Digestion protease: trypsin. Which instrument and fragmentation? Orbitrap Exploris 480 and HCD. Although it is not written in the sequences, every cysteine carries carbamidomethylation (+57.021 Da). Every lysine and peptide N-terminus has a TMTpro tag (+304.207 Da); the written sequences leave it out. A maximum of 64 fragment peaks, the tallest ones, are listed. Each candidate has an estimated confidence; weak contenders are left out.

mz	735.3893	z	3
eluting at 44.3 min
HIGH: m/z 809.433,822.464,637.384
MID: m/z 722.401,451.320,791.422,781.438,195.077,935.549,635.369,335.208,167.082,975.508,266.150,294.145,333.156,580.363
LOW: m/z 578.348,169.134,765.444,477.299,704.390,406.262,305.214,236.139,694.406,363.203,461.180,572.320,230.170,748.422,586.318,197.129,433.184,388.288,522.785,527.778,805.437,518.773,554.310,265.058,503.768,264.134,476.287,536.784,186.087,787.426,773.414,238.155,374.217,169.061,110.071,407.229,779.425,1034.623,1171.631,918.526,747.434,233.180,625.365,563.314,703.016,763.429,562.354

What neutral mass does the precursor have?
First m/z − 1.00728, then × 3: 2203.146 Da.

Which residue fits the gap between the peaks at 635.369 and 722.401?
The residue mass of serine (S) is 87.032, which matches the gap of 87.032.

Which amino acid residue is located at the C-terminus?
K (lysine).

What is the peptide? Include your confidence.
TATGSSPS[+79.9663]PVLGQGEK, 99%

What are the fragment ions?
451.320 = y1 | 580.363 = y2 | 637.384 = y3 | 765.444 = y4 | 822.464 = y5 | 935.549 = y6 | 1034.623 = y7 | 406.262 = b1 | 477.299 = b2 | 578.348 = b3 | 635.369 = b4 | 722.401 = b5 | 809.433 = b6 | 562.354 = y2-H2O | 747.434 = y4-H2O | 748.422 = y4-NH3 | 374.217 = y4-H2O^2 | 805.437 = y5-NH3 | 918.526 = y6-NH3 | 704.390 = b5-H2O | 791.422 = b6-H2O | 975.508 = b8-H3PO4 | 1171.631 = b10-H3PO4 | 694.406 = a5 | 781.438 = a6 | 169.134 = internal PV-CO | 186.087 = internal GQ | 197.129 = internal PV | 265.058 = internal PS[+79.9663] | 461.180 = internal PS[+79.9663]PV | 305.214 = cleaved tag

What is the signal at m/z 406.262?
The signal at m/z 406.262 corresponds to b1, namely the first residue (T), charge 1+.

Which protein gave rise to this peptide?
Intersectin-1 (ITSN1, Q15811), residues 897 to 912.

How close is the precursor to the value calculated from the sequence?
A theoretical m/z of 735.3867 puts the error at +3.5 ppm.

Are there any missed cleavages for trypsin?
No.